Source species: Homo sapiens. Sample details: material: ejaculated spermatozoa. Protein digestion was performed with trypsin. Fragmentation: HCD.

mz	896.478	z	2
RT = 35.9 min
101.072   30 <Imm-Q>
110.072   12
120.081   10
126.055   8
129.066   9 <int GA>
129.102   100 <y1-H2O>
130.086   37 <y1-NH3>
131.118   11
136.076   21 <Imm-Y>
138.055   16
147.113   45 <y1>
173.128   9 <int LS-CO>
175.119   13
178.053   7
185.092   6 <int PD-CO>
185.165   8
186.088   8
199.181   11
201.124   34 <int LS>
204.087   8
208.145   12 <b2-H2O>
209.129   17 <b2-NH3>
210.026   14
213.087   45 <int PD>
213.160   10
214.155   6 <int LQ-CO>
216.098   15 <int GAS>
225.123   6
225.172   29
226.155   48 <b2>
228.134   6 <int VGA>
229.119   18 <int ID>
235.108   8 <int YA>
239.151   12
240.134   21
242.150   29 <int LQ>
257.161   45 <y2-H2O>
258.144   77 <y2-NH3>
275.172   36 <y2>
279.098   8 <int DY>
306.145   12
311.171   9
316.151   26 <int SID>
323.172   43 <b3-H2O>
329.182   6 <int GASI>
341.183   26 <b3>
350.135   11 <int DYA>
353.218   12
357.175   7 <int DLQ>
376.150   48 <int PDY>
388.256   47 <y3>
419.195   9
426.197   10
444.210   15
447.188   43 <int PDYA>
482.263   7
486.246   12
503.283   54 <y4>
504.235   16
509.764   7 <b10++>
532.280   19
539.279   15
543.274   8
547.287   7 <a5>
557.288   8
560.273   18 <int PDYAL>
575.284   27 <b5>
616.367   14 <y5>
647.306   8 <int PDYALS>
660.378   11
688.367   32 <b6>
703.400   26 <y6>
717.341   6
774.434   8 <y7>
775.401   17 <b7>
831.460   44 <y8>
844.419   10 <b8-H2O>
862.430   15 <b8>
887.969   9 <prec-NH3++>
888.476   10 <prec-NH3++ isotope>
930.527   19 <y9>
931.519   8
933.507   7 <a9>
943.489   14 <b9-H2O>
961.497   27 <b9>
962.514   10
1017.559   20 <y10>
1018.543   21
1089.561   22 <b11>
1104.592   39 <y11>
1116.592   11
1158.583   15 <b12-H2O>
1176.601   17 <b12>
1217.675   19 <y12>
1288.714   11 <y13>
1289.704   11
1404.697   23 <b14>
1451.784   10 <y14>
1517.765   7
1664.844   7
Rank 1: KPDYALSSVGASIDLQK
Est. probability: 99%
Theoretical neutral mass: 1790.9414 Da | Share of listed intensity explained: 77% | Bond coverage: 15 of 16 | Protein match: Sperm-associated antigen 4 protein (SPAG4, Q9NPE6) | Protein positions: 256-272 | Species: Homo sapiens | Precursor neutral mass: 1790.941 Da